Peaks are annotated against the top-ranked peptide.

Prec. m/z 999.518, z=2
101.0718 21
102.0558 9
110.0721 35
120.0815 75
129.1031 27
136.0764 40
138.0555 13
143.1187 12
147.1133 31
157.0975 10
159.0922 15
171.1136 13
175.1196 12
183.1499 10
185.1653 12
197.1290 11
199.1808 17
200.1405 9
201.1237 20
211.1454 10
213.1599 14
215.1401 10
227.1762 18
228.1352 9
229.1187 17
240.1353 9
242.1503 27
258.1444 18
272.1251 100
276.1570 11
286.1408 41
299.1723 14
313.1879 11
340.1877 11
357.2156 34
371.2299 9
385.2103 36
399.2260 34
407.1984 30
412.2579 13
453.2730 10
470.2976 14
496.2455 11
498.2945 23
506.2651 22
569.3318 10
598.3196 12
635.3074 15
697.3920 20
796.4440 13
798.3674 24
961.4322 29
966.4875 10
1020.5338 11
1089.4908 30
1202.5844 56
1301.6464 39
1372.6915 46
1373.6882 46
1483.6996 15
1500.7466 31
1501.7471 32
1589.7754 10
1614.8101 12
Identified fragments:
y1	147.1133
y2	276.1570
y3	407.1984
y4	506.2651
y5	635.3074
y6	798.3674
y7	961.4322
y8	1089.4908
y9	1202.5844
y10	1301.6464
y11	1372.6915
y12	1500.7466
b2	157.0975
b3	272.1251
b4	385.2103
b5	498.2945
b7	697.3920
y2-H2O	258.1444
y12-NH3	1483.6996
a2	129.1031
a4	357.2156
a5	470.2976
internal-AV-CO	143.1187
internal-AV	171.1136
internal-VL-CO	185.1653
internal-LL-CO	199.1808
internal-DL-CO	201.1237
internal-VL	213.1599
internal-LL	227.1762
internal-DL	229.1187
internal-LQ	242.1503
internal-GDL	286.1408
internal-QAV	299.1723
internal-LQA	313.1879
internal-GDLL	399.2260
internal-LQAV	412.2579
Q immonium	101.0718
E immonium	102.0558
Y immonium	136.0764
y11+i	1373.6882
y12+i	1501.7471
Leading candidate: VGDLLQAVLQYYEVMEK
How sure: confident, 99%
Cleavages seen: 15 of 16; Protein match: A-kinase anchor protein 11 (AKAP11, Q9UKA4); Residues the ladder does not order: V1-G2

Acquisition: The biological material was derived from Homo sapiens. Experimental condition: material: cells; extract: HLA class I bound peptides (immunoprecipitation); fraction: SCX fraction 3. The fragments were produced by HCD.